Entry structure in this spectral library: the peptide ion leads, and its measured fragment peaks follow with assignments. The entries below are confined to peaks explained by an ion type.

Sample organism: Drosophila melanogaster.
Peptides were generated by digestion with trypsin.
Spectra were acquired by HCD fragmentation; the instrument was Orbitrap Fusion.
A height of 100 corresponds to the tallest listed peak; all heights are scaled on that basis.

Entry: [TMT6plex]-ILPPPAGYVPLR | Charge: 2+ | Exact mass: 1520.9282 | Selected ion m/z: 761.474
M/Z  RA  annotation
136.076  6.6  immonium Y
175.119  9.9  y1
183.149  3.1  internal LP-CO
211.144  2.9  internal LP
230.170  91.4  tag ion
315.259  48.6  a1
343.254  100.0  b1
368.229  6.0  y3-NH3
385.256  5.7  y3
428.343  9.9  a2
456.338  65.0  b2
485.279  8.8  y9²⁺
486.235  2.7  internal PPAGY
553.391  2.6  b3
583.287  4.3  internal PPPAGY
585.303  5.6  internal PPAGYV
704.409  2.8  y6
775.447  2.5  y7
872.499  9.3  y8
875.555  3.4  b7
952.526  2.6  y9-NH3
969.552  17.2  y9
1049.577  5.1  y10-NH3
1066.604  61.3  y10
1179.688  17.9  y11
//
Probability: 0.99

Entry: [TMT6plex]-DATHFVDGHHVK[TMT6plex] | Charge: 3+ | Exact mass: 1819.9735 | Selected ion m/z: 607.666
M/Z  RA  annotation
120.081  11.2  immonium F
230.170  100.0  tag ion
306.705  25.7  y3²⁺
327.674  28.1  b4²⁺
345.197  10.4  b1
376.275  93.4  y1
401.208  10.1  b5²⁺
416.234  9.4  b2
475.344  71.3  y2
508.256  8.9  b7²⁺
517.282  33.7  b3
536.767  7.0  b8²⁺
605.296  7.0  b9²⁺
612.403  53.4  y3
626.346  11.0  a4
654.343  55.0  b4
773.416  7.7  a5
801.409  19.9  b5
806.483  9.9  y5
900.479  10.5  b6
921.512  7.9  y6
1015.505  19.7  b7
1072.526  11.7  b8
//
Probability: 0.99